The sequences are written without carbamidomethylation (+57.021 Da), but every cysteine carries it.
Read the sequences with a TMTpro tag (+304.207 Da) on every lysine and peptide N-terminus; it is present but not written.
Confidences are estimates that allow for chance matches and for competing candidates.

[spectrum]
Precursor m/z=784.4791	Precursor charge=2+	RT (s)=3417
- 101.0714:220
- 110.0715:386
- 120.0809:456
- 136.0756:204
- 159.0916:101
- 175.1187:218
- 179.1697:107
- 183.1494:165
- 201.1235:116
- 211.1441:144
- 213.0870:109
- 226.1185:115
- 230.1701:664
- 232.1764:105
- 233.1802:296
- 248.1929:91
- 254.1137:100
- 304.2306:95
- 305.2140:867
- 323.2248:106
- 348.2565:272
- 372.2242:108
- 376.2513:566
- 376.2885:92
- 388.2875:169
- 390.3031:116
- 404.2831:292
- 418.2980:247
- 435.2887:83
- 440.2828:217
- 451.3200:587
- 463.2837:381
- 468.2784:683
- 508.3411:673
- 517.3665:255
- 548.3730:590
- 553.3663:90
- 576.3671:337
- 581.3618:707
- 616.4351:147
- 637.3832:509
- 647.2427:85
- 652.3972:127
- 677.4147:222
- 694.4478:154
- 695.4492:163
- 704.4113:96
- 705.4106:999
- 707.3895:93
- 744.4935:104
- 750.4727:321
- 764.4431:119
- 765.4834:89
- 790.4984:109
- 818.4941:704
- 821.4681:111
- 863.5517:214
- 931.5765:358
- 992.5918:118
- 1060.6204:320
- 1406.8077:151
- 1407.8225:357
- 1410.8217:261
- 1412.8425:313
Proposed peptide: ASLELLEGK
Confidence in the match: firm
Modifications: only the fixed ones; Share of listed intensity explained: 48%; Cleavages seen: 8 of 8; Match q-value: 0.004; Precursor neutral mass: 1566.944 Da; Residues the ladder does not order: none
Peak labels:
201.1235 int. SL
305.2140 tag ion
348.2565 a(1)
376.2513 b(1)
435.2887 a(2)
451.3200 y(1)
463.2837 b(2)
508.3411 y(2)
548.3730 a(3)
576.3671 b(3)
637.3832 y(3)
677.4147 a(4)
705.4106 b(4)
750.4727 y(4)
790.4984 a(5)
818.4941 b(5)
863.5517 y(5)
931.5765 b(6)
992.5918 y(6)
1060.6204 b(7)

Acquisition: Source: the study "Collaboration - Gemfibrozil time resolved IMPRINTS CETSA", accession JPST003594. Derived from Homo sapiens. Recorded for this sample: strain: PC3; fraction: 12. Protease used: trypsin. Mass spectrometer: Q Exactive. Fragmentation method: HCD.